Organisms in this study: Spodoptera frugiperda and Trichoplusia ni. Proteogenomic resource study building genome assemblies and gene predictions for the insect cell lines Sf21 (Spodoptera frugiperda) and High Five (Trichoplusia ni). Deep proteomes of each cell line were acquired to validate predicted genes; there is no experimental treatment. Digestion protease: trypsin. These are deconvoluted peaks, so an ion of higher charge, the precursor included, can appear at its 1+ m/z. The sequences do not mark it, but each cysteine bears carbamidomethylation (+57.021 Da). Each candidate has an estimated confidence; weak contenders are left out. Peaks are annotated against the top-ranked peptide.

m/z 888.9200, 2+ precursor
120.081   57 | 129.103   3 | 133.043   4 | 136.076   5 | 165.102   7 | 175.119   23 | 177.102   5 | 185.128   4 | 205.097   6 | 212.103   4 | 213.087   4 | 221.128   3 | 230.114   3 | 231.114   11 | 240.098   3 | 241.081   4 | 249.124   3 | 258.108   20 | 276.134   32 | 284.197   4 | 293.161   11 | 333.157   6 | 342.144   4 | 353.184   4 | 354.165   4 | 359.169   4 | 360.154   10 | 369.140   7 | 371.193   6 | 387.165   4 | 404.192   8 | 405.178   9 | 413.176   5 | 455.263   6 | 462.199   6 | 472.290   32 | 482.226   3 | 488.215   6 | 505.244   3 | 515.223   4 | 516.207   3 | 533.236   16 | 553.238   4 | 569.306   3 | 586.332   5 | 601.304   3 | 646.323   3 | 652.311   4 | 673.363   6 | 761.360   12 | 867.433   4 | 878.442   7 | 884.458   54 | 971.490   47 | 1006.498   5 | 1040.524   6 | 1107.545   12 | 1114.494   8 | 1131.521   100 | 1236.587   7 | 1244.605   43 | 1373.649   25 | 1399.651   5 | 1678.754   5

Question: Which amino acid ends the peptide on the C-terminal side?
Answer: R, that is, arginine.

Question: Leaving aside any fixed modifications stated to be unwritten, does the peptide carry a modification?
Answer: Modifications to report: none.

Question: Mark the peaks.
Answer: 175.119 -> y1; 472.290 -> y4; 586.332 -> y5; 673.363 -> y6; 884.458 -> y8; 971.490 -> y9; 1131.521 -> y10; 1244.605 -> y11; 1373.649 -> y12; 276.134 -> b3; 404.192 -> b4; 533.236 -> b5; 646.323 -> b6; 455.263 -> y4-NH3; 569.306 -> y5-NH3; 867.433 -> y8-NH3; 1114.494 -> y10-NH3; 387.165 -> b4-NH3; 515.223 -> b5-H2O; 516.207 -> b5-NH3; 505.244 -> a5; 177.102 -> internal GF-CO; 205.097 -> internal GF; 212.103 -> internal PN; 230.114 -> internal QE-CO; 240.098 -> internal QE-H2O; 258.108 -> internal QE; 333.157 -> internal GFQ; 353.184 -> internal QEI-H2O; 371.193 -> internal QEI; 405.178 -> internal FQE; 413.176 -> internal PNSN; 462.199 -> internal GFQE; 120.081 -> immonium F; 133.043 -> immonium C(cam)

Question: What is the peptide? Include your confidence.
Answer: AGFQEICSPNSNPSIR
Confidence: 0.99

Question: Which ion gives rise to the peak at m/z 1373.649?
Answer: What appears at m/z 1373.649 is y12, namely the last 12 residues (EICSPNSNPSIR), charge 1+.

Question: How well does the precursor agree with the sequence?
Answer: Referenced to the computed m/z of 888.9203, the error is -0.4 ppm.

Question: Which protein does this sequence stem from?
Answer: SFRICE_014577 (SFRICE_014577, A0A2H1W8B9, Spodoptera frugiperda), residues 102 to 117; number of other genes with the same peptide: 1.